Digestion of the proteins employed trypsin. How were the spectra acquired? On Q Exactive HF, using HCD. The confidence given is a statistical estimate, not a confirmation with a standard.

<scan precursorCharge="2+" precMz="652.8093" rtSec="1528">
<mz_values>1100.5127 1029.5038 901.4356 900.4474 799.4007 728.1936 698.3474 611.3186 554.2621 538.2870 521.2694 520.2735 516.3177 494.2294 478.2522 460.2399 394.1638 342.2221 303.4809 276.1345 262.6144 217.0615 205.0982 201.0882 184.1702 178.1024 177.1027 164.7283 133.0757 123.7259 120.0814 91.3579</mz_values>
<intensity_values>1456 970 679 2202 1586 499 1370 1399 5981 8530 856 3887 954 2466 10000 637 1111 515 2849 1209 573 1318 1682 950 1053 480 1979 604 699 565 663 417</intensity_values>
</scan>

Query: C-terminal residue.
Lysine [K].

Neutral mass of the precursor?
The m/z less the proton mass (1.00728), all multiplied by 2, is 1303.604 Da.

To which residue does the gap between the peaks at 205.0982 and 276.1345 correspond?
The peaks are 71.0363 apart, matching alanine (A) with residue mass 71.0371.

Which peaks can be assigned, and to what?
611.3186 [y5+]; 698.3474 [y6+ +S]; 799.4007 [y7+ +T]; 900.4474 [y8+ +T]; 1029.5038 [y9+ +E]; 1100.5127 [y10+ +A]; 205.0982 [b2+ +GF]; 276.1345 [b3+ +A]; 177.1027 [a2+]; 120.0814 [imm(F)]

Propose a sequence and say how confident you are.
GFAETTSPTHEK [0.99]

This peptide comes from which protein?
Oxysterol-binding protein (CG1513-RA, D3DMG7), residues 331 to 342 (other genes whose proteins hold it: 1).

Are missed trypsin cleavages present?
None.

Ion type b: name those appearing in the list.
b2 and b3.